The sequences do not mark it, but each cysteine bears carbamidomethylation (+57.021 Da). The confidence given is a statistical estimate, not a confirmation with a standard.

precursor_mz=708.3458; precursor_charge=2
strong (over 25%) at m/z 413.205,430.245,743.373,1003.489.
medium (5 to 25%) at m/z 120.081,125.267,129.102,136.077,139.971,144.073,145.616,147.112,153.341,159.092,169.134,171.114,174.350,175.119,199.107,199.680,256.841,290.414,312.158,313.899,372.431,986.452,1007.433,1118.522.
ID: TPVDPYPTDPWK
Est. probability: 99%
Modifications: none
Elemental formula: C67H94N14O20
Mass error: +0.1 ppm
Intensity explained: 75%
Cleavages seen: 6 of 11
Source protein: acid phosphatase (LOC113496175, A0A7E5VSI2)
Precursor neutral mass: 1414.677 Da
Peak identities: {"129.10": "y1-H2O", "136.08": "Y immonium", "147.11": "y1", "159.09": "W immonium", "171.11": "a2", "199.11": "b2", "312.16": "int(PVD)", "413.21": "b4", "430.25": "y3", "743.37": "y6", "986.45": "b9", "1003.49": "y8", "1118.52": "y9"}

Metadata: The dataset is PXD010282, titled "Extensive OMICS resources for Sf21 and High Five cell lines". Species listed for the study: Spodoptera frugiperda and Trichoplusia ni. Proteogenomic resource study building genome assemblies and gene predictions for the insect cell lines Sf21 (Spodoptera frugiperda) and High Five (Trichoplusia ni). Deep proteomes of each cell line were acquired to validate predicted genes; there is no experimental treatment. Experimental condition: strain: High Five; material: cells; extract: tryptic peptides, high pH reversed-phase prefractionated; method: MaxQuant Andromeda peak list, HCD FTMS. Digestion enzyme: trypsin. These are deconvoluted peaks, so an ion of higher charge, the precursor included, can appear at its 1+ m/z.